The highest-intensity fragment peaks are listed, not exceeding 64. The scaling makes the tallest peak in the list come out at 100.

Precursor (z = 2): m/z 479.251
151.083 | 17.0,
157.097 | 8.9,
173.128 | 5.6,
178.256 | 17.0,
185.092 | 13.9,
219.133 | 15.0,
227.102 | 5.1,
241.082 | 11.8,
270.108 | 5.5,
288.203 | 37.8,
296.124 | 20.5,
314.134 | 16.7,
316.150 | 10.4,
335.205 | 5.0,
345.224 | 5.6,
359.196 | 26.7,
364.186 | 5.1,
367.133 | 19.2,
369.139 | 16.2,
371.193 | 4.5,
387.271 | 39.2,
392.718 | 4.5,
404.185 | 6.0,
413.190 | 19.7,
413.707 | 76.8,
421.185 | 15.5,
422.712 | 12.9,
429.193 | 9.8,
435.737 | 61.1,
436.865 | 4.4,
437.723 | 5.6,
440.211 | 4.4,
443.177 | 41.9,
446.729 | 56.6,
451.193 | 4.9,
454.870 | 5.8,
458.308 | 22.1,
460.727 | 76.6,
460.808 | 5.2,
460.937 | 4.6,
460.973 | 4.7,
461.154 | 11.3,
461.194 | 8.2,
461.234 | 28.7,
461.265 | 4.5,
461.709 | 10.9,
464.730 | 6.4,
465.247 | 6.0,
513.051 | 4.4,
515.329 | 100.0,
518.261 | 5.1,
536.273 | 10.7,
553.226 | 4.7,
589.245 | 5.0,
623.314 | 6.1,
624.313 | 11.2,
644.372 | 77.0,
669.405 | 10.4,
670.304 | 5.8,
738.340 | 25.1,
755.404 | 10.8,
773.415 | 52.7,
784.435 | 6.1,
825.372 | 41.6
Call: SPEEGAVRL
ID confidence: firm, 98%
Modified residues: none; Bonds covered: 8 of 8; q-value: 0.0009; Protein match: Proline-rich protein 12 (PRR12, Q9ULL5); Protein's organism: Homo sapiens; Measured neutral mass: 956.487 Da; Order taken from the database: none
Peak labels:
151.083 | 17.0 ?,
157.097 | 8.9 a2,
173.128 | 5.6 ?,
178.256 | 17.0 ?,
185.092 | 13.9 b2,
219.133 | 15.0 ?,
227.102 | 5.1 internal PE,
241.082 | 11.8 ?,
270.108 | 5.5 ?,
288.203 | 37.8 y2,
296.124 | 20.5 b3-H2O,
314.134 | 16.7 b3,
316.150 | 10.4 ?,
335.205 | 5.0 ?,
345.224 | 5.6 ?,
359.196 | 26.7 ?,
364.186 | 5.1 ?,
367.133 | 19.2 ?,
369.139 | 16.2 ?,
371.193 | 4.5 ?,
387.271 | 39.2 y3,
392.718 | 4.5 ?,
404.185 | 6.0 ?,
413.190 | 19.7 ?,
413.707 | 76.8 b8(2+),
421.185 | 15.5 ?,
422.712 | 12.9 ?,
429.193 | 9.8 ?,
435.737 | 61.1 y8(2+),
436.865 | 4.4 ?,
437.723 | 5.6 ?,
440.211 | 4.4 ?,
443.177 | 41.9 b4,
446.729 | 56.6 ?,
451.193 | 4.9 ?,
454.870 | 5.8 ?,
458.308 | 22.1 y4,
460.727 | 76.6 ?,
460.808 | 5.2 ?,
460.937 | 4.6 ?,
460.973 | 4.7 ?,
461.154 | 11.3 ?,
461.194 | 8.2 ?,
461.234 | 28.7 ?,
461.265 | 4.5 ?,
461.709 | 10.9 ?,
464.730 | 6.4 ?,
465.247 | 6.0 ?,
513.051 | 4.4 ?,
515.329 | 100.0 y5,
518.261 | 5.1 ?,
536.273 | 10.7 ?,
553.226 | 4.7 b6-H2O,
589.245 | 5.0 ?,
623.314 | 6.1 ?,
624.313 | 11.2 ?,
644.372 | 77.0 y6,
669.405 | 10.4 ?,
670.304 | 5.8 b7,
738.340 | 25.1 ?,
755.404 | 10.8 y7-H2O,
773.415 | 52.7 y7,
784.435 | 6.1 ?,
825.372 | 41.6 ?

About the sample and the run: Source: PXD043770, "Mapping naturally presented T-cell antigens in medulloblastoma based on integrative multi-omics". This one is from Homo sapiens. Sample conditions: material: brain tumor tissue; clinical group: medulloblastoma; extract: HLA class I immunoprecipitation (W6/32). The peptides under study were measured in the absence of a protease digestion step. Recorded with CID fragmentation (instrument: Orbitrap Fusion Lumos).